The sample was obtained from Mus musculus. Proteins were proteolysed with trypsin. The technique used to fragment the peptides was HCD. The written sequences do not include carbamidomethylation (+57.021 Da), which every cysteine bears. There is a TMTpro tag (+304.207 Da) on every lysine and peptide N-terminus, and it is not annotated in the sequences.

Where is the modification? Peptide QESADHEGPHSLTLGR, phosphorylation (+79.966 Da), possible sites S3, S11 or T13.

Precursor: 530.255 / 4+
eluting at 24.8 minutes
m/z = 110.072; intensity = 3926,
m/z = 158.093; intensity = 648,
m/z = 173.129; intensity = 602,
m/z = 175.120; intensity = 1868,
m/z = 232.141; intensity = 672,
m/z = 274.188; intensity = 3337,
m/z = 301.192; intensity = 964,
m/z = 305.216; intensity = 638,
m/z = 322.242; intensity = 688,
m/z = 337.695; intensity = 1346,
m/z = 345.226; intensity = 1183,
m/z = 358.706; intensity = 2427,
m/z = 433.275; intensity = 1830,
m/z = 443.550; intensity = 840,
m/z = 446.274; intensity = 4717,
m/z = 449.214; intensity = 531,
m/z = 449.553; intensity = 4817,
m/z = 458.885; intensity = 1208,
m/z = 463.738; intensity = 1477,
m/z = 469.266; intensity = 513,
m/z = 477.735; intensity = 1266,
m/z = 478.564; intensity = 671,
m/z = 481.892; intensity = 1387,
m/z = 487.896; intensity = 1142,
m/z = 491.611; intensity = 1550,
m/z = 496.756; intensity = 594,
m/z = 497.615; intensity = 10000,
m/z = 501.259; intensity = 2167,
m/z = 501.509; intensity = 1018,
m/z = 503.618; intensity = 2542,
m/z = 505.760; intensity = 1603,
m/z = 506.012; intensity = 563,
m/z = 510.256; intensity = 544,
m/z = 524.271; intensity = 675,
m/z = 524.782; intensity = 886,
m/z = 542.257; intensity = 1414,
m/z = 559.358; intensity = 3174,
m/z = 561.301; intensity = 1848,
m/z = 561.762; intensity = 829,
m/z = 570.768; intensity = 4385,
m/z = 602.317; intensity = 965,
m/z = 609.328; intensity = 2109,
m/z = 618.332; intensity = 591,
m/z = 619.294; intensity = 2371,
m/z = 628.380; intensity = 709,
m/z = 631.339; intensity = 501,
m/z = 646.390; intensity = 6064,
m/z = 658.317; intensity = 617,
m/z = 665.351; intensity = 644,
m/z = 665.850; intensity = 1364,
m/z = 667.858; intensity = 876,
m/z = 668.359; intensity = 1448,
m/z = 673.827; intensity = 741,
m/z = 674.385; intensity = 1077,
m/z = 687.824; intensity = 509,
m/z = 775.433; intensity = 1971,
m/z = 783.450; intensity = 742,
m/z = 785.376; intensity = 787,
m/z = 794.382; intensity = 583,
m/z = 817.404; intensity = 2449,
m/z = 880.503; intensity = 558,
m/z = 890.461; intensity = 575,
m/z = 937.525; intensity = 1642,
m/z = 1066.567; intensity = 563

The ion evidence from y11 2+ at 602.317, y6 at 646.390 and y9 at 937.525 matches a modified S3 and not a modification on S11. On the basis of y4 at 446.274, y5 at 559.358 and y6 at 646.390, the site that fits is S3, not T13. The site is S3, that is, QES(+79.97)ADHEGPHSLTLGR.

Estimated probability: 99%
Fragment matches: 110.072 -> imm H | 158.093 -> y1-NH3 | 175.120 -> y1 | 232.141 -> y2 | 305.216 -> tag ion | 345.226 -> y3 | 433.275 -> b1 | 446.274 -> y4 | 469.266 -> y9 2+ | 477.735 -> b6-H3PO4 2+ | 505.760 -> prec-H3PO4 4+ | 506.012 -> prec-H3PO4 4+ iso1 | 524.782 -> y10-H2O 2+ | 542.257 -> b7-H3PO4 2+ | 559.358 -> y5 | 570.768 -> b8-H3PO4 2+ | 602.317 -> y11 2+ | 619.294 -> b9-H3PO4 2+ | 628.380 -> y6-H2O | 631.339 -> b3-H3PO4 | 646.390 -> y6 | 687.824 -> b10-H3PO4 2+ | 783.450 -> y7 | 794.382 -> y15-H3PO4 2+ | 817.404 -> b5-H3PO4 | 880.503 -> y8 | 937.525 -> y9 | 1066.567 -> y10